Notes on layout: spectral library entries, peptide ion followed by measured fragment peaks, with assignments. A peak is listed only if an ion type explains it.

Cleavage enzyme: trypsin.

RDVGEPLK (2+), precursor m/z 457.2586
70.065 | 85.5 <P immonium>; 72.081 | 2.6 <V immonium>; 84.044 | 6.6 <E-H2O immonium>; 84.081 | 45.6 <K-NH3 immonium>; 86.097 | 24.2 <L/I immonium>
101.107 | 2.1 <K immonium>; 102.055 | 15.6 <E immonium>; 112.087 | 2.2 <R-NH3 immonium>; 129.102 | 61.9 <y1-H2O>; 130.086 | 55.5 <y1-NH3>
147.113 | 78.5 <y1>; 183.149 | 8.9 <int PL-CO>; 187.071 | 1.9 <int GE>; 211.144 | 7.1 <int PL>; 255.106 | 1.2 <b2-NH3>
260.197 | 7.7 <y2>; 272.135 | 5.4 <b2>; 279.138 | 4.5 <b5++>; 327.662 | 1.6 <b6++>; 357.249 | 22.1 <y3>
371.201 | 2.0 <b3>; 428.226 | 8.9 <b4>; 448.255 | 2.7 <p-H2O++>; 448.745 | 6.0 <p-NH3++>; 529.272 | 13.6 <a5>
540.242 | 2.5 <b5-NH3>; 557.267 | 100.0 <b5>; 642.384 | 2.0 <y6>; 654.320 | 4.8 <b6>; 739.410 | 26.3 <a7>
767.405 | 22.4 <b7>
Estimated confidence: 99%

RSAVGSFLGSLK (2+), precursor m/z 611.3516
86.096 | 100.0 <L/I immonium>; 101.107 | 2.3 <K immonium>; 120.081 | 19.9 <F immonium>; 129.102 | 65.6 <y1-H2O>; 130.086 | 37.7 <y1-NH3>
145.062 | 1.3 <int GS>; 147.113 | 63.4 <y1>; 242.186 | 6.6 <y2-H2O>; 260.196 | 23.3 <y2>; 347.229 | 14.1 <y3>
386.243 | 6.1 <y4-H2O>; 397.222 | 1.6 <b4-NH3>; 404.252 | 15.4 <y4>; 414.246 | 5.2 <b4>; 517.334 | 2.6 <y5>
558.298 | 12.3 <b6>; 602.841 | 1.8 <p-NH3++>; 664.401 | 2.7 <y6>; 677.371 | 9.6 <a7>; 705.369 | 36.5 <b7>
808.460 | 2.2 <y8>; 818.452 | 16.3 <b8>; 875.468 | 16.1 <b9>; 934.510 | 11.0 <a10>; 944.493 | 15.5 <b10-H2O>
962.509 | 33.6 <b10>; 1047.598 | 21.8 <a11>; 1065.593 | 1.7 <y11>; 1075.593 | 16.3 <b11>
Estimated confidence: 99%